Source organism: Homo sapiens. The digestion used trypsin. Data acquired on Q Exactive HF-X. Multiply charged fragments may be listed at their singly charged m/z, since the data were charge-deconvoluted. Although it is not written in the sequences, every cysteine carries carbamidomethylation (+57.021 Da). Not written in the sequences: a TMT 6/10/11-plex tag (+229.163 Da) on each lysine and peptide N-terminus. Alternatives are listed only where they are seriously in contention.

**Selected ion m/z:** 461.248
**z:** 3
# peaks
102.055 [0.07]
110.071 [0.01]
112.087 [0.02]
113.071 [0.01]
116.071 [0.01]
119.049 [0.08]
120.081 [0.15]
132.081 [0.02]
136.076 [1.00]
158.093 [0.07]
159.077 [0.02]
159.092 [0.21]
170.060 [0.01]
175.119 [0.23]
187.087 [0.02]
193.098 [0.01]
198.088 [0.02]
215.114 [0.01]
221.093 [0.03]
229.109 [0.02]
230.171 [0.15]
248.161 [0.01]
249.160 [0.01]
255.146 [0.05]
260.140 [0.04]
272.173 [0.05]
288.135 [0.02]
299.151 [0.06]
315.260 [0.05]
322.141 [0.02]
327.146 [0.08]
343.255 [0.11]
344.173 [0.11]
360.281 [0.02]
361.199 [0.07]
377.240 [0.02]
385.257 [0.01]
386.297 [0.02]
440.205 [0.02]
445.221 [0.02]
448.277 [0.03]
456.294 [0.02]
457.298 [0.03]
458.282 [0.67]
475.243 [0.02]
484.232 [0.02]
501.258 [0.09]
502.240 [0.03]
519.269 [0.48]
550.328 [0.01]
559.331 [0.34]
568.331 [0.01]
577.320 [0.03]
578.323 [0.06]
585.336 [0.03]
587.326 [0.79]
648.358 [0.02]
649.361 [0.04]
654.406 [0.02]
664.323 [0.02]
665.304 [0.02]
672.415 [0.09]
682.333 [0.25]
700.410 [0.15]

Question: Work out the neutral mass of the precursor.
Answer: Multiplying (m/z − 1.00728) by 3 gives a neutral mass of 1380.722 Da.

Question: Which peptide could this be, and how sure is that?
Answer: LDELYGTWR
Confidence: 0.99

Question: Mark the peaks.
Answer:
175.119,y1 +R
361.199,y2 +W
519.269,y4 +GT
260.140,y4^2
682.333,y5 +Y
343.255,b1 +L
458.282,b2 +D
587.326,b3 +E
700.410,b4 +L
158.093,y1-NH3
344.173,y2-NH3
445.221,y3-NH3
501.258,y4-H2O
502.240,y4-NH3
664.323,y5-H2O
665.304,y5-NH3
315.260,a1
559.331,a3
672.415,a4
159.077,GT internal
193.098,YG-CO internal
221.093,YG internal
288.135,TW internal
322.141,YGT internal
102.055,immonium E
112.087,immonium R-NH3
136.076,immonium Y
159.092,immonium W
230.171,whole tag

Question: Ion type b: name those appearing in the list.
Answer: b1, b2, b3 and b4.

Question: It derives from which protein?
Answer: Large ribosomal subunit protein uL4 (RPL4, P36578), residues 260 to 268.

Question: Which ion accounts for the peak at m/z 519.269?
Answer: m/z 519.269 = y4; the last 4 residues (GTWR), charge 1+.